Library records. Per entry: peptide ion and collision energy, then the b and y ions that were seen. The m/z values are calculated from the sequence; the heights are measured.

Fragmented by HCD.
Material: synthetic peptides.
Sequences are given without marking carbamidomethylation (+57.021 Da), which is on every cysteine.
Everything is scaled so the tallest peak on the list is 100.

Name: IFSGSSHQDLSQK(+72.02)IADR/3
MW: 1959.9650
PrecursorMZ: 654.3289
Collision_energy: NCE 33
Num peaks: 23
175.119 50 y1
261.160 28 b2
290.146 9 y2
337.695 2 y5^2+
348.192 2 b3
361.183 33 y3
474.267 34 y4
674.383 30 y5
691.855 24 y11^2+
735.371 11 y12^2+
778.887 6 y13^2+
802.442 18 y6
807.398 23 y14^2+
850.914 100 y15^2+
889.474 46 y7
924.448 45 y16^2+
959.422 10 b9
1002.558 26 y8
1072.506 4 b10
1117.585 44 y9
1245.643 45 y10
1287.596 3 b12
1382.702 6 y11

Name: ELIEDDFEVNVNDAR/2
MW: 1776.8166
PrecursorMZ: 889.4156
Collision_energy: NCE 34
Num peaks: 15
175.119 38 y1
243.134 100 b2
246.156 73 y2
356.218 6 b3
361.183 9 y3
475.226 25 y4
574.294 16 y5
688.337 63 y6
787.406 60 y7
916.448 55 y8
1063.517 48 y9
1178.544 50 y10
1293.571 68 y11
1422.613 69 y12
1535.697 17 y13

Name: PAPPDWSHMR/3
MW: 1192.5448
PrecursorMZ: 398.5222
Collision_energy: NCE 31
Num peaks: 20
169.097 55 b2
175.119 19 y1
222.113 7 y3^2+
265.629 4 y4^2+
306.159 13 y2
358.668 9 y5^2+
363.203 5 b4
416.182 6 y6^2+
443.218 17 y3
464.708 82 y7^2+
478.230 3 b5
513.235 100 y8^2+
530.250 20 y4
548.753 3 y9^2+
664.309 1 b6
716.330 21 y5
751.341 1 b7
831.357 16 y6
928.409 43 y7
1025.462 1 y8

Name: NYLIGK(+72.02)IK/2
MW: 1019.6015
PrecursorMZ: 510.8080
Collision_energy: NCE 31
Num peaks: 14
147.113 12 y1
260.197 15 y2
278.114 50 b2
315.713 1 y5^2+
381.213 1 b6^2+
391.198 45 b3
460.313 5 y3
504.282 2 b4
517.334 76 y4
561.303 1 b5
630.419 100 y5
743.503 93 y6
761.419 1 b6
906.566 3 y7

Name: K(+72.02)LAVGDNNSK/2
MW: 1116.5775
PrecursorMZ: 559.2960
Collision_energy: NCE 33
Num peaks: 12
147.113 13 y1
234.145 5 y2
314.207 28 b2
348.188 6 y3
385.245 54 b3
462.231 13 y4
484.313 2 b4
577.258 4 y5
634.279 52 y6
733.348 38 y7
804.385 100 y8
917.469 24 y9

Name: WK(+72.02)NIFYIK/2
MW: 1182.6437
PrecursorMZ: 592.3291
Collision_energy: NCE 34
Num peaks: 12
147.113 74 y1
260.197 55 y2
387.203 34 b2
423.260 51 y3
501.246 27 b3
570.329 60 y4
614.330 27 b4
683.413 27 y5
761.398 16 b5
797.456 100 y6
924.461 6 b6
997.572 86 y7